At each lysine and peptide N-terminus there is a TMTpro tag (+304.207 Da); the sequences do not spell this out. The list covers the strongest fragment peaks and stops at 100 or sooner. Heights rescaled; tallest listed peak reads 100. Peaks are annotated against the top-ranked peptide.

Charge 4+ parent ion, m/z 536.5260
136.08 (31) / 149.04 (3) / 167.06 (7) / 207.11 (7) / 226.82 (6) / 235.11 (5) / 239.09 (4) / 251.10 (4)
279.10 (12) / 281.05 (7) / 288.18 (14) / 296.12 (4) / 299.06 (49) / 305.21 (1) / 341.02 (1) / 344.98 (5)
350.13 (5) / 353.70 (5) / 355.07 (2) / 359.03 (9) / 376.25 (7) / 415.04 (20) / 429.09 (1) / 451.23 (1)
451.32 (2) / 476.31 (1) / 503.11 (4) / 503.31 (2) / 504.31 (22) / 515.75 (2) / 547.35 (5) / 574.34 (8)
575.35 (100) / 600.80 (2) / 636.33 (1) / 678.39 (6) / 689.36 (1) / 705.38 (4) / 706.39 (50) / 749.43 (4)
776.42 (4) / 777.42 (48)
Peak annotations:
y1 +K	451.32
b3 +EMA	636.33
b5²⁺ +HQ	451.23
b6²⁺ +E	515.75
b8²⁺ +LG	600.80
tag ion	305.21
Suggested sequence: EMAHQELGMDVM[+15.9949]K, probability 75%; EMAHQELGM[+15.9949]DVMK, probability 15%
The peaks do not settle the modification site.
Neutral mass: 2142.075 Da

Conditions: Sample source (organism): Bdellovibrio bacteriovorus HD100. Recorded for this sample: strain: HD100 and K-12 MG1655; material: cell pellet; genotype: wild type; medium: Ca/HEPES buffer. Proteolysis was carried out with trypsin. What were the spectra measured on? Orbitrap Fusion Lumos.